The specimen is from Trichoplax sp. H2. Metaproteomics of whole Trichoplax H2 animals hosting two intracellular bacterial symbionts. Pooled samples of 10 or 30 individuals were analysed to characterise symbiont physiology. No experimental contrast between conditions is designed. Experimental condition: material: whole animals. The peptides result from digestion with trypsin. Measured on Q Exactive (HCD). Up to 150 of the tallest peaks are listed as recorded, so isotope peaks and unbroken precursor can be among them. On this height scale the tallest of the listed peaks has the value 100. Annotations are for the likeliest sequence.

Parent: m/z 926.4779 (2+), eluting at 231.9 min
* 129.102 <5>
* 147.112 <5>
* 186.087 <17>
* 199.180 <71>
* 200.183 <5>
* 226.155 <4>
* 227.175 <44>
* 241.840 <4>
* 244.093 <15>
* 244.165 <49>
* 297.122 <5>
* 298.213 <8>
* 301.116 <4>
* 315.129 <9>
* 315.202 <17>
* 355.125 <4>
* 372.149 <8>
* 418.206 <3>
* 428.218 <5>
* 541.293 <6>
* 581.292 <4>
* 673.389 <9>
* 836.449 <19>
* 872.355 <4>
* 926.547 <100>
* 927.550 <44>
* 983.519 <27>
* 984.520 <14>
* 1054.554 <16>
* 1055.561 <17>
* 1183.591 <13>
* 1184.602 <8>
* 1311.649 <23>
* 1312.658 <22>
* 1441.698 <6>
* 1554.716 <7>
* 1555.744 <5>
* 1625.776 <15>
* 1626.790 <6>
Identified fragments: {"147.112": "y1 +K", "244.165": "y2 +P", "315.202": "y3 +A", "673.389": "y7", "836.449": "y8 +Y", "983.519": "y9 +F", "1054.554": "y10 +A", "1183.591": "y11 +E", "1311.649": "y13 +GA", "1625.776": "y16 +ANE", "227.175": "b2 +II", "298.213": "b3 +A", "541.293": "b5 +NE", "129.102": "y1-H2O", "226.155": "y2-H2O", "581.292": "b6-NH3", "199.180": "a2", "186.087": "internal AN", "244.093": "internal NE", "301.116": "internal NEG", "315.129": "internal ANE", "372.149": "internal ANEG", "200.183": "a2 isotope", "984.520": "y9 isotope", "1055.561": "y10 isotope", "1184.602": "y11 isotope", "1312.658": "y13 isotope", "1626.790": "y16 isotope"}
What it could be: {"IIANEGAEAFYTGSLAPK": 0.99}
Chemical formula: C84H130N20O27
Theoretical neutral mass: 1850.9414 Da
Bond coverage: 11 of 17
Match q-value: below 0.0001
Protein: Gamma-glutamyltransferase (TRIADDRAFT_59244, B3S594)
Measured neutral mass: 1850.941 Da